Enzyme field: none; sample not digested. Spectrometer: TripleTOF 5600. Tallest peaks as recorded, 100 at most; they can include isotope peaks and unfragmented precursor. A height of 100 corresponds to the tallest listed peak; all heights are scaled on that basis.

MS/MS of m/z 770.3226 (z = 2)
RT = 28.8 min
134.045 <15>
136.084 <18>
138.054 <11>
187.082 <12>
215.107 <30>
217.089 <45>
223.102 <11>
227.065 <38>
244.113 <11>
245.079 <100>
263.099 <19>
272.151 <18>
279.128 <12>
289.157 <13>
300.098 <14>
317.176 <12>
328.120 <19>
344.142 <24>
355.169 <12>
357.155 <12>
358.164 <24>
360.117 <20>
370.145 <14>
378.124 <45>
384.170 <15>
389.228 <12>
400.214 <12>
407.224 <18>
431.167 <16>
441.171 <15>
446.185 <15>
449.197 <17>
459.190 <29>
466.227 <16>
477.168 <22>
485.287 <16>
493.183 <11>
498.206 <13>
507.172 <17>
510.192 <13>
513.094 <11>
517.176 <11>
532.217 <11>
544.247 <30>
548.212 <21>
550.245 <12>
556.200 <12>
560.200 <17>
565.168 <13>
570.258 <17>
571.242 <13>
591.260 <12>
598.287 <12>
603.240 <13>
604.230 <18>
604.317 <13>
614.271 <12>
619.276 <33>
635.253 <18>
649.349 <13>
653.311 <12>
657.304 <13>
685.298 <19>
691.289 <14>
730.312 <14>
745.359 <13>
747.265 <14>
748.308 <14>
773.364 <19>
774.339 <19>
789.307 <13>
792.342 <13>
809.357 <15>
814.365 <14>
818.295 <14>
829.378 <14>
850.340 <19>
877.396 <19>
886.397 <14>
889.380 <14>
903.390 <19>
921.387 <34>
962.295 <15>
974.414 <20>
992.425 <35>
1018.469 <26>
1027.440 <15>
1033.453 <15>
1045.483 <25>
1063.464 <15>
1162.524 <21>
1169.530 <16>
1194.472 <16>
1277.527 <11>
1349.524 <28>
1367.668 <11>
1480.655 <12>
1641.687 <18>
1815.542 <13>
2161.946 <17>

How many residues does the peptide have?
A total of 14 residues.

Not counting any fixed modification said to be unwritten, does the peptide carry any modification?
None to report.

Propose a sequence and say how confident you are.
ADLEDFTEAAVDED [99%]

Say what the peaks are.
245.079 (y2-H2O) | 992.425 (b9) | 921.387 (b8) | 548.212 (y5) | 1162.524 (b11) | 974.414 (b9-H2O) | 903.390 (b8-H2O) | 774.339 (b7-H2O) | 1063.464 (b10) | 134.045 (y1) | 748.308 (y7) | 691.289 (b6) | 792.342 (b7)

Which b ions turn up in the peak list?
b6, b7, b8, b9, b10 and b11.

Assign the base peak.
That peak, m/z 245.079, is y2-H2O: the last 2 residues (ED), charge 1+ after loss of water.

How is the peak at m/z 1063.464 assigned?
The peak at m/z 1063.464 belongs to b10, i.e. the first 10 residues (ADLEDFTEAA), charge 1+.

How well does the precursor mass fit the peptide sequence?
Calculated m/z: 770.3203; error: +3.0 ppm.